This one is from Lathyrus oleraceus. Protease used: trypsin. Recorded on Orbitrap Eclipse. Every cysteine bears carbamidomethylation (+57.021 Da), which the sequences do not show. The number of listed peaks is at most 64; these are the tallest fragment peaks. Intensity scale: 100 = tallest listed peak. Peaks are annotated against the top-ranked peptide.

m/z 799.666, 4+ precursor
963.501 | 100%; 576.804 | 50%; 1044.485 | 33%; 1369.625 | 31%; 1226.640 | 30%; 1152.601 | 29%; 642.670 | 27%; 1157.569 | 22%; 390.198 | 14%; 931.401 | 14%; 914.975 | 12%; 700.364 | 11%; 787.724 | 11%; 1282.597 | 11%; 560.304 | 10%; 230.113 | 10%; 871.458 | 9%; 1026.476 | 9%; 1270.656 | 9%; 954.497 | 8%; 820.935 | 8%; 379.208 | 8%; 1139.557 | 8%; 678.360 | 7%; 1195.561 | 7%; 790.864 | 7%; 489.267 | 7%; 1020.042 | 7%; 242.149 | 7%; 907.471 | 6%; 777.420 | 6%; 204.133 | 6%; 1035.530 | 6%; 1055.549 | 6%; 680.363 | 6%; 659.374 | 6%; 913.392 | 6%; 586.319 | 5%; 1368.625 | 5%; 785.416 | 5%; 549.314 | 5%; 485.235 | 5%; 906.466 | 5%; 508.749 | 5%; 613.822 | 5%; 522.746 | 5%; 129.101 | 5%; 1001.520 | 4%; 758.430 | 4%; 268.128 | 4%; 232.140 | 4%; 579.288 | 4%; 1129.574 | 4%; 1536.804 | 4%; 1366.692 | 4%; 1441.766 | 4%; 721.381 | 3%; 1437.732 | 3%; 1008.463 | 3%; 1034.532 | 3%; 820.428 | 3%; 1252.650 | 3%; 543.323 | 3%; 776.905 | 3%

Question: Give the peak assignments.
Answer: 204.133 y2+, 390.198 y4+, 489.267 y5+, 560.304 y6+, 659.374 y7+, 1001.520 y11+, 1226.640 y13+, 613.822 y13++, 1441.766 y15+, 721.381 y15++, 785.416 y16++, 820.935 y17++, 871.458 y18++, 914.975 y19++, 963.501 y20++, 642.670 y20+++, 1020.042 y21++, 680.363 y21+++, 931.401 b9+, 1044.485 b10+, 522.746 b10++, 1157.569 b11+, 579.288 b11++, 1270.656 b12+, 129.101 y1-H2O+, 776.905 y16-NH3++, 906.466 y19-NH3++, 954.497 y20-H2O++, 913.392 b9-H2O+, 1026.476 b10-H2O+, 1139.557 b11-H2O+, 1252.650 b12-H2O+, 1129.574 a11+, 485.235 internal PSTAQ

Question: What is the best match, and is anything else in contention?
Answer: EAEEKTEGGILLPSTAQSKPQGGEVVAVGEGK - high
Probably mixed in: TQSSCQEVEGIFGR, 2+, precursor 799.37. Ions: 230.113 b2+, 232.140 y2+, 379.208 y3+, 549.314 y5+, 678.360 y6+, 1034.532 y9+, 1368.625 y12+